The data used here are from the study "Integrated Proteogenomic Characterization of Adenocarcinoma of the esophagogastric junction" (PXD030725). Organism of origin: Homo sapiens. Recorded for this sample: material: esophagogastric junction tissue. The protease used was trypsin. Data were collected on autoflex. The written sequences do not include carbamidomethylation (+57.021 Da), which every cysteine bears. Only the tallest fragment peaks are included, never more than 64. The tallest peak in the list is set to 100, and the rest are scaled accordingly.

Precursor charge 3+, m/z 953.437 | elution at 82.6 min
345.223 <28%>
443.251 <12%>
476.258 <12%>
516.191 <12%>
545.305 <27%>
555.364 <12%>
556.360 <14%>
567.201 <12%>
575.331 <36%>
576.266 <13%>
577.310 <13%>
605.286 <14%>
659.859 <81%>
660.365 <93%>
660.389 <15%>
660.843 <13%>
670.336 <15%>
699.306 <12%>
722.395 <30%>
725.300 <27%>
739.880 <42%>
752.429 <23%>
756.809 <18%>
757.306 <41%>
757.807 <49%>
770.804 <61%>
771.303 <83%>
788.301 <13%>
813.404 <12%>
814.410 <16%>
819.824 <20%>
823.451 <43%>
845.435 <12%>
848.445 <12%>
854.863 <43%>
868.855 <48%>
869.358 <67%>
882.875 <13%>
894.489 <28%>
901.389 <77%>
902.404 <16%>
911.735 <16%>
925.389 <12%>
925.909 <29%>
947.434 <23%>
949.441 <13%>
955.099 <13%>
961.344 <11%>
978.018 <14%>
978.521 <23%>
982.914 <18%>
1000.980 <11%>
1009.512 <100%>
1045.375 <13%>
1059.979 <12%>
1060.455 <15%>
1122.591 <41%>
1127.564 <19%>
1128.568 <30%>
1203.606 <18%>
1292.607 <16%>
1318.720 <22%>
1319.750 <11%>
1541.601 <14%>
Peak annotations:
345.223	y3 +VAR
476.258	y4 +M
575.331	y5 +V
722.395	y6 +F
823.451	y7 +T
894.489	y8 +A
1009.512	y9 +D
1122.591	y10 +L
1318.720	y12 +PV
659.859	y12++
739.880	y13++ +C
813.404	y14++ +F
770.804	b12++
868.855	b14++ +PV
925.389	b15++ +L
982.914	b16++ +D
1060.455	b18-NH3++
947.434	prec-H2O+++
660.365	y12++ 13C
771.303	b12++ 13C
869.358	b14++ 13C
Possible identities:
1. MQM(+15.99)FQLHGDEFCPVLDATFVMVAR (0.65)
2. M(+15.99)QMFQLHGDEFCPVLDATFVMVAR (0.25)
From protein: Acyl-coenzyme A thioesterase 9, mitochondrial (ACOT9, Q9Y305); Residues: 183-206; Measured neutral mass: 2857.289 Da